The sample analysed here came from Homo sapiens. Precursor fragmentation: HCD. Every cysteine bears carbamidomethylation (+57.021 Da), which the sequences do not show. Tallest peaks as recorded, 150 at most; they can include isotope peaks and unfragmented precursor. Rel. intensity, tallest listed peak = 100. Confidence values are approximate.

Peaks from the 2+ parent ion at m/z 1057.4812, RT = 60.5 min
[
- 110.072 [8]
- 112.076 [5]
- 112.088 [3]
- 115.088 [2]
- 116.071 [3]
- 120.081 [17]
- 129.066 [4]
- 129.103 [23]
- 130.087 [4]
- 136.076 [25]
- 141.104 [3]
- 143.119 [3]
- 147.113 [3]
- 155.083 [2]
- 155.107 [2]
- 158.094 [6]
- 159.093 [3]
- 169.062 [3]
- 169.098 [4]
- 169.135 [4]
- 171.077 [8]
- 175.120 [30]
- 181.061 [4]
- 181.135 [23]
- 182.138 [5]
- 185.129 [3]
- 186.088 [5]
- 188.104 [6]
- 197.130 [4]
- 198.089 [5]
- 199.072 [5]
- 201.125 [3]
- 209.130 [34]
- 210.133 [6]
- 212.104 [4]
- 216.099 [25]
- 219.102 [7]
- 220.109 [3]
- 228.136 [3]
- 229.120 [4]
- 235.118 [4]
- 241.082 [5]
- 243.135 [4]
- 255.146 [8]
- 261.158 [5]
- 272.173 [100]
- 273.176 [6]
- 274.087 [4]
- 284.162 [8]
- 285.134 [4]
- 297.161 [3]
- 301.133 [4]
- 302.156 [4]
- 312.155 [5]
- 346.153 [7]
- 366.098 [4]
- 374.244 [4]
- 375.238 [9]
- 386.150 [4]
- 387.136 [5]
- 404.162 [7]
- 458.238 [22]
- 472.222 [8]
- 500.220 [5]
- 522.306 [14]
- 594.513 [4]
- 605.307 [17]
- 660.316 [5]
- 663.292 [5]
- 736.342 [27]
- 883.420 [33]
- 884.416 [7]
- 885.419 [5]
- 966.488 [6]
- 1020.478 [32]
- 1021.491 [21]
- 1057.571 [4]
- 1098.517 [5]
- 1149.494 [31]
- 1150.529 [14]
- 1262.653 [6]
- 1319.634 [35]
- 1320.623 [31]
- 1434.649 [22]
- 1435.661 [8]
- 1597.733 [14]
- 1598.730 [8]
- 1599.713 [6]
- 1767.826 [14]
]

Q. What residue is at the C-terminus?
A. Arginine, i.e. R.

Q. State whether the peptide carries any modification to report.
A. No, none.

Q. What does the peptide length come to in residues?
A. Residues: 18.

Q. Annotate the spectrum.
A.
y1	175.120
y2	272.173
y4	458.238
y5	605.307
y6	736.342
y7	883.420
y8	1020.478
y11	1319.634
y11++	660.316
y12	1434.649
y13	1597.733
y15	1767.826
b2	216.099
b4	404.162
y1-NH3	158.094
y2-NH3	255.146
b2-H2O	198.089
b2-NH3	199.072
b4-H2O	386.150
b4-NH3	387.136
b5-NH3	500.220
b6-NH3	663.292
a2	188.104
int(IE)	243.135
int(HF)	285.134
int(MGL)	302.156
imm. H	110.072
imm. R-NH3	112.088
imm. F	120.081
imm. Y	136.076
y2 isotope	273.176
y7 isotope	884.416
y7 2nd isotope	885.419
y8 isotope	1021.491
y12 isotope	1435.661
y13 isotope	1598.730

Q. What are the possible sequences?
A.
* NTMGLYDGIEHFMFGEPR, probability 99%

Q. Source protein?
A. Melanoma-associated antigen B10 (MAGEB10, Q96LZ2), residues 228 to 245.